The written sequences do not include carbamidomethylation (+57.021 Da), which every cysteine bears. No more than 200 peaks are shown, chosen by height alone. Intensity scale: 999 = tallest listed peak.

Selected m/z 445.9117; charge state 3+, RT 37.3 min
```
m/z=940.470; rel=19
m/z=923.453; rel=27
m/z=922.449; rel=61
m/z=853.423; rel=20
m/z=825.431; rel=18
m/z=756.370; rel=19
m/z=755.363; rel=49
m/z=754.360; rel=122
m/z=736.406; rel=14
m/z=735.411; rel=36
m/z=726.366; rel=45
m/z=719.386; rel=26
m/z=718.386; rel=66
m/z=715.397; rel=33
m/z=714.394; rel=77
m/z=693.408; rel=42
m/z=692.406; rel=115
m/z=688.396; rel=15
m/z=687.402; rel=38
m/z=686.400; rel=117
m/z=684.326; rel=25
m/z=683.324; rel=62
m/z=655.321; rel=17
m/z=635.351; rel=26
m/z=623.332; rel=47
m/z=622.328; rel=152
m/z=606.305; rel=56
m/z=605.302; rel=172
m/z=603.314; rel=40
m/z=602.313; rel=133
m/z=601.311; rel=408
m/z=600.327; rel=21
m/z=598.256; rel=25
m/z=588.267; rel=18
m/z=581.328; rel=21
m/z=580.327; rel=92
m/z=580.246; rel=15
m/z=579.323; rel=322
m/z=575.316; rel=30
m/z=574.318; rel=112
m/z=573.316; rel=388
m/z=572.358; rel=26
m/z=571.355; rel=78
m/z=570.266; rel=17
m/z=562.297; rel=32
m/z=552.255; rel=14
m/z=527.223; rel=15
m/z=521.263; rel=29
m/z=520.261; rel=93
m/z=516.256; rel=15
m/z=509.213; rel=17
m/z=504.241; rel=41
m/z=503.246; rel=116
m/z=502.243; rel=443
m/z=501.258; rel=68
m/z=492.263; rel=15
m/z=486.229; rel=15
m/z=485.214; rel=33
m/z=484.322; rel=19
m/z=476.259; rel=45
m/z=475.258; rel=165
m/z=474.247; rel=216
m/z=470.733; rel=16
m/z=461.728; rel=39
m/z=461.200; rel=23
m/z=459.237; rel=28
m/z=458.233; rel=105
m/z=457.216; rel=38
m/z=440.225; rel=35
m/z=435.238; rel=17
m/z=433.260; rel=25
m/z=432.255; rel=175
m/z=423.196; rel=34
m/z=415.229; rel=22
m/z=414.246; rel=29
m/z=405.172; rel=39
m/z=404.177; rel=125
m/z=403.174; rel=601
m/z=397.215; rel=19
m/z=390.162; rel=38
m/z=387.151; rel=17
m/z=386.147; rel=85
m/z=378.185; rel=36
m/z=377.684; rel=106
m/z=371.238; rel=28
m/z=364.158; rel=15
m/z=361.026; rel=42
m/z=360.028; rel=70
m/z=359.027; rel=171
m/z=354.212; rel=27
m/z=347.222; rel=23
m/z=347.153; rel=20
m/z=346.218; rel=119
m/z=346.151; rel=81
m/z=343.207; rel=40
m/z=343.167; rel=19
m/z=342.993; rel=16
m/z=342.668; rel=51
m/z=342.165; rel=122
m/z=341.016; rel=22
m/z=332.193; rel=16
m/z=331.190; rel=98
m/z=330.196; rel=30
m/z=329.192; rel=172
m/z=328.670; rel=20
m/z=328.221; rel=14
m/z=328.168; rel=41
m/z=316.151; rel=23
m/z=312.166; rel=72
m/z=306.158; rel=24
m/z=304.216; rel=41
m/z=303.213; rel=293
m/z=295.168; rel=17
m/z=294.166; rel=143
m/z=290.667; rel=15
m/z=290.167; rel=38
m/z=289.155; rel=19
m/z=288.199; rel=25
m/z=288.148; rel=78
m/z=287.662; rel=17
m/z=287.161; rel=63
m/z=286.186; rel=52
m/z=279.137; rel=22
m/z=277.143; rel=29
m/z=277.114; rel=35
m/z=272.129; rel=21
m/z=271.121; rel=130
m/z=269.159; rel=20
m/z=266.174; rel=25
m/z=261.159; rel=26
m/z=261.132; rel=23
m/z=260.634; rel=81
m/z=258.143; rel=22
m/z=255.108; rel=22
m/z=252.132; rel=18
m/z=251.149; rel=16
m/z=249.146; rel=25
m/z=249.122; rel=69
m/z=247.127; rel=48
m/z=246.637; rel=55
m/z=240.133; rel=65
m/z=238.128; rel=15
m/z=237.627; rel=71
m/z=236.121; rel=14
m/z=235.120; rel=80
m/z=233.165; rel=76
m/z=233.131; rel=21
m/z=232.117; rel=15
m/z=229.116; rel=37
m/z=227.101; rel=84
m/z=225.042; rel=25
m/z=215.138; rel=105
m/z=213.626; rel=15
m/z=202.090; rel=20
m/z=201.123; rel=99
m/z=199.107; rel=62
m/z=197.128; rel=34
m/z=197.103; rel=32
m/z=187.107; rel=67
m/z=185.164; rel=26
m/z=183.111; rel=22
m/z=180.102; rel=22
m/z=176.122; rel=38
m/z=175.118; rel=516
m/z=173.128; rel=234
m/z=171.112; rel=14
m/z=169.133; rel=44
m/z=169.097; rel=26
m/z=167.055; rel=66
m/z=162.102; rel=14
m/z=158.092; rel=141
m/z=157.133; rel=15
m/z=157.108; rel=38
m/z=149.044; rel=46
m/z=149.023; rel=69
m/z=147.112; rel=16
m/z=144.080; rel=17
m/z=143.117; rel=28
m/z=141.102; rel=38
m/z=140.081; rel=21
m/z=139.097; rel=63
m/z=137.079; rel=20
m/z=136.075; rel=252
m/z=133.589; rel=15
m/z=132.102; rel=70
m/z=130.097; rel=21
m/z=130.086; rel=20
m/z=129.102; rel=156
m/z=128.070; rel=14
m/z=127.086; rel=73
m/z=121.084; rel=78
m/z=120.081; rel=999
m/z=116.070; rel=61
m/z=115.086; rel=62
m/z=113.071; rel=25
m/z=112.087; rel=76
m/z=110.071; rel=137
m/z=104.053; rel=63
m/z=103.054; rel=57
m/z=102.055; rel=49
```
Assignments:
y1 +R: 175.118
y2 +K[Carbamyl]: 346.218
y3 +E: 475.258
y4 +F: 622.328
y5 +L: 735.411
b2 +MR: 288.148
b3 +D: 403.174
b3^2: 202.090
b4 +V: 502.243
b5 +V: 601.311
b6 +L: 714.394
y1-18: 157.108
y1-17: 158.092
y2-17: 329.192
y3-17: 458.233
y4-17: 605.302
y5-17: 718.386
b2-17: 271.121
b3-17: 386.147
b4-17: 485.214
a4: 474.247
a5: 573.316
a6: 686.400
internal-LF-28: 233.165
internal-LF: 261.159
imm. E: 102.055
imm. M: 104.053
imm. R-17: 112.087
imm. F: 120.081
imm. F 13C: 121.084
y1 13C: 176.122
y2-17 13C: 330.196
y2 13C: 347.222
b3-17 13C: 387.151
b3 13C: 404.177
y3-17 13C: 459.237
y3 13C: 476.259
b4 13C: 503.246
a5 13C: 574.318
a5 13C2: 575.316
b5 13C: 602.313
b5 13C2: 603.314
y4-17 13C: 606.305
y4 13C: 623.332
a6 13C: 687.402
b6 13C: 715.397
y5-17 13C: 719.386
Sequences that fit:
1) MRDVVLFEK[Carbamyl]R (0.80)
Measured neutral mass: 1334.713 Da

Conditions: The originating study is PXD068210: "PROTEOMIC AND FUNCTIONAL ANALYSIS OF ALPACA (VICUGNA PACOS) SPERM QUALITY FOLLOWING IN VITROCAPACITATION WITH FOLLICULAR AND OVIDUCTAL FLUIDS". Taxon: Vicugna pacos. Sample conditions: material: follicular fluid; time: preovulatory (7-9 mm follicles). The proteins had been digested by trypsin. Acquisition: HCD on Q Exactive.